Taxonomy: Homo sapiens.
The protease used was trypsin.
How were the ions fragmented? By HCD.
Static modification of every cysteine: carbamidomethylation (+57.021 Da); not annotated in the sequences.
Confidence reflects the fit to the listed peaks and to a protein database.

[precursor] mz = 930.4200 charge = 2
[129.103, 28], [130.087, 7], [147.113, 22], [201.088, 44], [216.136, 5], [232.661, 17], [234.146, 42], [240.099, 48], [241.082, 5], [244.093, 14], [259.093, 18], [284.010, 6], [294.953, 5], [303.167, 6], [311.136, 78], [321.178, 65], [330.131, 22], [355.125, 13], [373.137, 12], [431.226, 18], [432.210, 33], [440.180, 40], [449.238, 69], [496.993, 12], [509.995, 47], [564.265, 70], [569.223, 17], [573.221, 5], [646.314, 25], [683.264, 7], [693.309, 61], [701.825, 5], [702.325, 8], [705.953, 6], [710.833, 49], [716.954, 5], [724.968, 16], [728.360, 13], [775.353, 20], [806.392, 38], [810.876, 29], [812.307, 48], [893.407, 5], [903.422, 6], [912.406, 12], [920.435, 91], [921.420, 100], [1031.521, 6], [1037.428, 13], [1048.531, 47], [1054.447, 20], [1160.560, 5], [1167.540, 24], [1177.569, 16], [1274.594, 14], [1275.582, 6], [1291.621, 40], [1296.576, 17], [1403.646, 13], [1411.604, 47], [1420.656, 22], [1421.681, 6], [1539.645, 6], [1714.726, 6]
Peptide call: (-17.03)-QQAEENEKNLEDQSSK
Conf.: very strong
Next best: none
Elemental formula: C74H118N22O34 | Calculated monoisotopic mass: 1858.8181 Da | Share of listed intensity explained: 88% | Backbone bonds with an ion: 14 of 15 | Taxon: Homo sapiens | Observed mass: 1858.825 Da | Residues whose order the peaks leave open: Q1-Q2
Ion assignments:
m/z 147.113: y1
m/z 234.146: y2
m/z 321.178: y3
m/z 449.238: y4
m/z 564.265: y5
m/z 693.309: y6
m/z 806.392: y7
m/z 920.435: y8
m/z 1048.531: y9
m/z 1177.569: y10
m/z 1291.621: y11
m/z 646.314: y11++
m/z 1420.656: y12
m/z 710.833: y12++
m/z 775.353: y13++
m/z 810.876: y14++
m/z 240.099: b2
m/z 311.136: b3
m/z 440.180: b4
m/z 569.223: b5
m/z 683.264: b6
m/z 812.307: b7
m/z 1054.447: b9
m/z 1167.540: b10
m/z 1296.576: b11
m/z 1411.604: b12
m/z 129.103: y1-H2O
m/z 130.087: y1-NH3
m/z 216.136: y2-H2O
m/z 303.167: y3-H2O
m/z 431.226: y4-H2O
m/z 432.210: y4-NH3
m/z 1274.594: y11-NH3
m/z 1403.646: y12-NH3
m/z 701.825: y12-H2O++
m/z 702.325: y12-NH3++
m/z 1037.428: b9-NH3
m/z 921.420: parent-H2O++
m/z 201.088: AE internal
m/z 241.082: EE-H2O internal
m/z 244.093: EN internal
m/z 259.093: EE internal
m/z 330.131: AEE internal
m/z 355.125: EEN-H2O internal
m/z 373.137: EEN internal